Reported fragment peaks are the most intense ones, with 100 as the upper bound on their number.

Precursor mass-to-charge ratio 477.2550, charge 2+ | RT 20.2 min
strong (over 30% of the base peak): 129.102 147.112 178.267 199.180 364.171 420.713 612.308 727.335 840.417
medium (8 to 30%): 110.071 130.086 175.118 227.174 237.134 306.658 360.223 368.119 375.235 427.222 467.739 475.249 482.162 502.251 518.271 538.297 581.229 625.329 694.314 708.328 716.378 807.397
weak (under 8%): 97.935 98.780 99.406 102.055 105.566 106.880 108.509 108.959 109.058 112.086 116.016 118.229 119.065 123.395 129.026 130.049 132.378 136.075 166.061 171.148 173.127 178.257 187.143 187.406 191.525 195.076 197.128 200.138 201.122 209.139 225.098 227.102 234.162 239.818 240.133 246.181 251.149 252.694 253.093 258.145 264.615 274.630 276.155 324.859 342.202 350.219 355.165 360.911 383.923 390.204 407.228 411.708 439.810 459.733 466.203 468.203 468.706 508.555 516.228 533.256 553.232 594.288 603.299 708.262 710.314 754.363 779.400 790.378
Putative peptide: LLDHDNVK
Confidence: 0.99
Calculated monoisotopic mass: 952.4978 Da | Error: -2.5 ppm | Explained intensity: 61% | Bond coverage: 7 of 7 | Observed mass: 952.495 Da | Order not fixed by the main ion series: none
Peak assignments: 110.071 is immonium H; 129.102 is y1-H2O+; 130.086 is y1-NH3+; 147.112 is y1+; 199.180 is a2+; 225.098 is int DH-CO; 227.174 is b2+; 240.133 is b4++; 246.181 is y2+; 253.093 is int DH; 306.658 is y5++; 342.202 is b3+; 355.165 is y6-H2O++; 360.223 is y3+; 364.171 is y6++; 368.119 is int DHD; 411.708 is y7-H2O++; 420.713 is y7++; 466.203 is int HDNV; 475.249 is y4+; 482.162 is int DHDN; 594.288 is b5+; 612.308 is y5+; 708.328 is b6+; 710.314 is y6-NH3+; 727.335 is y6+; 779.400 is a7+; 790.378 is b7-NH3+; 807.397 is b7+; 840.417 is y7+
Likely co-fragmented peptide: VHLTPEEK [z=2] - 237.134 is b2+; 276.155 is y2+; 350.219 is b3+; 502.251 is y4+; 603.299 is y5+; 716.378 is y6+

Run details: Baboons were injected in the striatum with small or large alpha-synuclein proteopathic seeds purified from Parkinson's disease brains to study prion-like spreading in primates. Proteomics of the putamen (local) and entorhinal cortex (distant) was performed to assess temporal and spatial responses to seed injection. Sample conditions: organism: Papio (baboon). Digestion: trypsin. How were the spectra acquired? On Orbitrap Fusion Lumos, using HCD.